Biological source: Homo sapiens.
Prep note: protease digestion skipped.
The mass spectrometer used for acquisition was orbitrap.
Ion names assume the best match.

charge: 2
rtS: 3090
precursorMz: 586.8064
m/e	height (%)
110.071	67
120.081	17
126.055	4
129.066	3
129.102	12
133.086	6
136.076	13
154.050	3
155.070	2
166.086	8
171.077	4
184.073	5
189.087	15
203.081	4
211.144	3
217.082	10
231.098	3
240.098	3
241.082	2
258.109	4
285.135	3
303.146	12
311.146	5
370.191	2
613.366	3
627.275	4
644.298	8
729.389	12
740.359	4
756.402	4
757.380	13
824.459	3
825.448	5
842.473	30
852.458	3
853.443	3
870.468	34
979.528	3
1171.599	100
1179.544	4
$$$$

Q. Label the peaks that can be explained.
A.
* 166.086 = y1 +F
* 303.146 = y2 +H
* 258.109 = b2 +QE
* 644.298 = b5 +TRE
* 757.380 = b6 +I
* 870.468 = b7 +L
* 285.135 = y2-H2O
* 240.098 = b2-H2O
* 241.082 = b2-NH3
* 627.275 = b5-NH3
* 740.359 = b6-NH3
* 370.191 = b6-H2O++
* 852.458 = b7-H2O
* 853.443 = b7-NH3
* 729.389 = a6
* 842.473 = a7
* 231.098 = ET internal
* 110.071 = imm. H
* 120.081 = imm. F

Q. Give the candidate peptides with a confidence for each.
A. QETREILHF, confident, 99%

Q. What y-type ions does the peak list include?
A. y1 and y2.